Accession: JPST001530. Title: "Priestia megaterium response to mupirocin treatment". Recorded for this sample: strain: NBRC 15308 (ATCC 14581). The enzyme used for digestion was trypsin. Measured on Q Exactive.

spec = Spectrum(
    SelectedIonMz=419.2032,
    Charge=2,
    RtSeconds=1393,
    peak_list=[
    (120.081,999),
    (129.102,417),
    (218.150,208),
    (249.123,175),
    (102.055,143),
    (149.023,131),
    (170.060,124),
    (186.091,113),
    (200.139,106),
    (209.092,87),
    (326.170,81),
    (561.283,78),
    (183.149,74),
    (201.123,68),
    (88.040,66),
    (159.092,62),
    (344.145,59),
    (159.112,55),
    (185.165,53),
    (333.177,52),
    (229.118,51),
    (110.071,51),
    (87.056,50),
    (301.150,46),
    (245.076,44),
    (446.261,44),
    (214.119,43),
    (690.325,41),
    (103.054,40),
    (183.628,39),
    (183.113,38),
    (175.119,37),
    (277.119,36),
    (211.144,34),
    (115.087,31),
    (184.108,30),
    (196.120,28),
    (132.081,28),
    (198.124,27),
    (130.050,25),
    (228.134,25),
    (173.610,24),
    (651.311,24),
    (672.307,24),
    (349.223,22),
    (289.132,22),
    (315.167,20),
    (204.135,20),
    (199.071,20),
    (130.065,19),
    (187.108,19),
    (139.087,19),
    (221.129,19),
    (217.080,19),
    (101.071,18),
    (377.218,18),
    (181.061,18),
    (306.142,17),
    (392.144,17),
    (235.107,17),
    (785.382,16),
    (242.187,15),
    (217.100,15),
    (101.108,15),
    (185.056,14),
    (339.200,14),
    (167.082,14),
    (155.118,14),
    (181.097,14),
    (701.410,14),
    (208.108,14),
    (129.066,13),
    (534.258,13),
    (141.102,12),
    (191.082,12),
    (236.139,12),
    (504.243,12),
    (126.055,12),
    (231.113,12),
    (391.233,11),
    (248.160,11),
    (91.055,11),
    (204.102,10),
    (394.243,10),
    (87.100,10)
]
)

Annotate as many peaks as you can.
y2 +AK at 218.150 | y3 +D at 333.177 | y4 +L at 446.261 | y5 +D at 561.283 | y6 +E at 690.325 | b2 +FE at 277.119 | b3 +D at 392.144 | y1-H2O at 129.102 | y2-H2O at 200.139 | y2-NH3 at 201.123 | y3-H2O at 315.167 | y6-H2O at 672.307 | a2 at 249.123 | DLD internal at 344.145 | imm(D) at 88.040 | imm(K) at 101.108 | imm(E) at 102.055 | imm(F) at 120.081

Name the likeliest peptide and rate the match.
FEDLDAK
Probability correct: 95%
Other candidates: nothing close

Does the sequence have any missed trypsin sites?
No.

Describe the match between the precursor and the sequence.
The error is +0.3 ppm relative to the theoretical m/z of 419.2031.

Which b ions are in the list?
b2 and b3.

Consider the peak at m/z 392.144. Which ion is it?
m/z: 392.144 | Ion: b3 | Description: the first 3 residues (FED), charge 1+